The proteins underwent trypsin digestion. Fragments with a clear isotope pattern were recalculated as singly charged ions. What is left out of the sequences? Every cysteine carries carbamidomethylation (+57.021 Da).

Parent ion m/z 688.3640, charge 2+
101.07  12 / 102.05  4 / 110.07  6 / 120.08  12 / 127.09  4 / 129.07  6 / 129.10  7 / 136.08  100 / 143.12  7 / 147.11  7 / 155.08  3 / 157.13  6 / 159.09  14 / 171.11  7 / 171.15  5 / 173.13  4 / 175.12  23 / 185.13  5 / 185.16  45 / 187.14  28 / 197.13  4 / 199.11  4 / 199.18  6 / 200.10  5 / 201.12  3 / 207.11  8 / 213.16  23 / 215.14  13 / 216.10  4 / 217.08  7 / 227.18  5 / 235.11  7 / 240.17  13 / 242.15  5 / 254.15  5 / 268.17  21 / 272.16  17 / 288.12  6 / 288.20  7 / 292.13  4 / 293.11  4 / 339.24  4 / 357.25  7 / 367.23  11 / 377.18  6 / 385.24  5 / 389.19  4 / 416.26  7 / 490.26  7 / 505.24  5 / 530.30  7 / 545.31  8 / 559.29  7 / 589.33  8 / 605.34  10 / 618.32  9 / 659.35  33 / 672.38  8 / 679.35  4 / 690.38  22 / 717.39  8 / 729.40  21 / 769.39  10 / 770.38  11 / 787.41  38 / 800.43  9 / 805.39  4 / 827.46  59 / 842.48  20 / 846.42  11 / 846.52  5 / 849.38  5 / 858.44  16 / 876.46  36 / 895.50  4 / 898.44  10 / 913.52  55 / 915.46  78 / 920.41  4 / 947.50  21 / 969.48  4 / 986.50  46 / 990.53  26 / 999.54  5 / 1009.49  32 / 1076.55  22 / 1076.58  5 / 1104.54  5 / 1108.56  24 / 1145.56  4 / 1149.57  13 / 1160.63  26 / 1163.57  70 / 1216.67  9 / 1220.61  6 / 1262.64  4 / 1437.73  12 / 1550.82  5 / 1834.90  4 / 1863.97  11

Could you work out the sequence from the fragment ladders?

The uncharged mass of the precursor at m/z 688.3640 (2+) is 1374.713 Da.

The y ions, taken from the C-terminus, build up from water plus a proton (19.018):
y1 175.12: +156.10 = R
y3 377.18: +202.06 = a gap (could be A + M, or D + S, in either order)
y4 490.26: +113.08 = L/I
y5 589.33: +99.07 = V
y6 690.38: +101.05 = T
y7 876.46: +186.08 = W
y8 947.50: +71.04 = A
y9 1076.55: +129.05 = E
y10 1163.57: +87.02 = S
y11 1262.64: +99.07 = V
From the final y ion to the full peptide (MH+): 113.08 = L/I

b series, N-terminal end first, starting from the mass of a proton (1.007):
b2 213.16: +212.15 = a gap (could be L/I + V, in either order)
b ion 999.54: +786.38 = an unassigned stretch
MH+ less water exceeds the last b ion by 358.17, corresponding to an unassigned stretch

Partial sequence: LVSEAWTVL[gap 202.06]R. L = Leu or Ile.

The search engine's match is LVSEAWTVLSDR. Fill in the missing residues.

202.06: SD, 202.059 by calculation
Whole peptide: calculated 1374.714 Da, measured 1374.713.

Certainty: 0.99
Fragment ions:
m/z 102.05: imm E
m/z 159.09: imm W
m/z 175.12: y1
m/z 185.16: a2
m/z 213.16: b2
m/z 288.12: int SEA
m/z 377.18: y3
m/z 490.26: y4
m/z 589.33: y5
m/z 690.38: y6
m/z 769.39: b7-H2O
m/z 858.44: y7-H2O
m/z 876.46: y7
m/z 947.50: y8
m/z 999.54: b9
m/z 1076.55: y9
m/z 1145.56: y10-H2O
m/z 1163.57: y10
m/z 1262.64: y11